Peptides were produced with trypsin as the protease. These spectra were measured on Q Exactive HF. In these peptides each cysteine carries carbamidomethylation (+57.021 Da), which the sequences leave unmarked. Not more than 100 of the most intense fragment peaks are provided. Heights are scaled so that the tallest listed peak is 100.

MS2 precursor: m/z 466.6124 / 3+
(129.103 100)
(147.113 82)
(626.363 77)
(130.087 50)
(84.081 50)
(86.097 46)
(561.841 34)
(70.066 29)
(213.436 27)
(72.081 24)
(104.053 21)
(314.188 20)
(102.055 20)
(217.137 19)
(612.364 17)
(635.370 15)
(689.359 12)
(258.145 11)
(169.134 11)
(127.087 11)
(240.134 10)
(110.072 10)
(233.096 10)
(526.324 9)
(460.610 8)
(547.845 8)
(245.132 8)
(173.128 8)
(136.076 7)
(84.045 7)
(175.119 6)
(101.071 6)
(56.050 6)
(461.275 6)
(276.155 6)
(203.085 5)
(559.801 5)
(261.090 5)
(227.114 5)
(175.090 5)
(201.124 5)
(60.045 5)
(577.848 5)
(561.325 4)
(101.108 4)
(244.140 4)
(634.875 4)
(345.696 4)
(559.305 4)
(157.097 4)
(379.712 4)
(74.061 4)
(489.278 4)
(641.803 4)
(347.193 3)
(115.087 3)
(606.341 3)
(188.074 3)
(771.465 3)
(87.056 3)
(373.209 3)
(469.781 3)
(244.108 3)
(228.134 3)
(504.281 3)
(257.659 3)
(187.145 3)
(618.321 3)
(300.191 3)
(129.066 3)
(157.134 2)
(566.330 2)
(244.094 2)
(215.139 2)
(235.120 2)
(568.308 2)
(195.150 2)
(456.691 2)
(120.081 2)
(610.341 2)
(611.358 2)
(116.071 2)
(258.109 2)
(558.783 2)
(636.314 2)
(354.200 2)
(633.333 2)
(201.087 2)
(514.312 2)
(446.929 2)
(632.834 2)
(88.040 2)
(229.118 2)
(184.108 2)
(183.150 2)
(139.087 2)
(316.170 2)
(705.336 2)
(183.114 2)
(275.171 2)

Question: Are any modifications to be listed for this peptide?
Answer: None to report.

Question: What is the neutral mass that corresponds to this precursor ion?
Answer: Neutral mass: 1396.815 Da; formula: (m/z − 1.00728) × 3.

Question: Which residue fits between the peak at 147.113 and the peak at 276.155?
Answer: The gap equals 129.042 and corresponds to glutamate (E), which has a residue mass of 129.043.

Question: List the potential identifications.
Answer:
* SRLNRPLTLAEK - almost certain, 99%

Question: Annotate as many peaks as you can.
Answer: 60.045 a1+; 70.066 imm. P; 74.061 y1++; 84.045 imm. E-H2O; 84.081 imm. K-NH3; 86.097 imm. L/I; 87.056 imm. N; 101.108 imm. K; 102.055 imm. E; 129.103 y1-H2O+; 130.087 y1-NH3+; 147.113 y1+; 187.145 internal LT-CO; 201.087 internal AE; 215.139 internal LT; 227.114 b2-NH3+; 228.134 internal LN; 244.140 b2+; 258.145 y2-H2O+; 276.155 y2+; 314.188 b5++; 347.193 y3+; 354.200 b6-NH3++; 460.610 p-H2O+++; 469.781 b8++; 526.324 b9++; 561.325 y5+; 561.841 b10++; 577.848 y10++; 610.341 b5-NH3+; 626.363 b11++; 771.465 y7+

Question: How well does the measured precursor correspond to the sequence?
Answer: Expected m/z 466.6123; deviation +0.2 ppm.

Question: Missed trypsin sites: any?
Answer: Missed cleavages: 1; C-terminal to R2.